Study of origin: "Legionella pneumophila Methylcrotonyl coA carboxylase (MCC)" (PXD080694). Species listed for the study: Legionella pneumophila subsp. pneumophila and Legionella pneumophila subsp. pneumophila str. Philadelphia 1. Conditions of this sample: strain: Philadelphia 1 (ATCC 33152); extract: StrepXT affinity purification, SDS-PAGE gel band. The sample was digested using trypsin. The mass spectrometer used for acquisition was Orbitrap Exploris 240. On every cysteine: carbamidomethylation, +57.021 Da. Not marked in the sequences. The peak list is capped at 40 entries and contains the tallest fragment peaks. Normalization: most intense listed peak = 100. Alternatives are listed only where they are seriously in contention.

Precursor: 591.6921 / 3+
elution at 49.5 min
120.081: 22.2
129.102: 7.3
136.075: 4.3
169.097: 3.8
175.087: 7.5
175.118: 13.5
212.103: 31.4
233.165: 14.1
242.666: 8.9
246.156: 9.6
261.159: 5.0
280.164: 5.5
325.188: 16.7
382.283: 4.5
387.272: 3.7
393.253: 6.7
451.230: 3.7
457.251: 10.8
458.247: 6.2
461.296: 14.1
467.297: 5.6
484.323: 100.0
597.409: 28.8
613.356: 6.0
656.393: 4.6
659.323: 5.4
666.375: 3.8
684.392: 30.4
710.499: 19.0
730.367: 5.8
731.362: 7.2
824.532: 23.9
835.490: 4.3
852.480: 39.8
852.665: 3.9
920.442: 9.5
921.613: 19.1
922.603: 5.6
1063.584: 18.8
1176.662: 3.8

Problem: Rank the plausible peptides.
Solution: KIIEEAPAPNLLPVLR (confident, 99%)

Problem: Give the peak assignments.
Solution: {"int. AP": 169.10, "y1": 175.12, "int. PN": 212.10, "y4++": 242.67, "int. PNL": 325.19, "y3": 387.27, "y8++": 461.30, "y4-NH3": 467.30, "y4": 484.32, "y5": 597.41, "b5": 613.36, "a6": 656.39, "b6-H2O": 666.38, "b6": 684.39, "y6": 710.50, "y7": 824.53, "b8": 852.48, "b10": 1063.58, "b11": 1176.66}

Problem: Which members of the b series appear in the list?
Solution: b5, b6, b8, b10 and b11.

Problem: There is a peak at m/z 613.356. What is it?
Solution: That's b5 at m/z 613.356, in other words the first 5 residues (KIIEE), charge 1+.

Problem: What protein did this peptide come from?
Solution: Biotin carboxylase (lpg1829, Q5ZUG9, Legionella pneumophila), residues 260 to 275.

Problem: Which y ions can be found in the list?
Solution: y1, y3, y4, y5, y6, y7 and y8.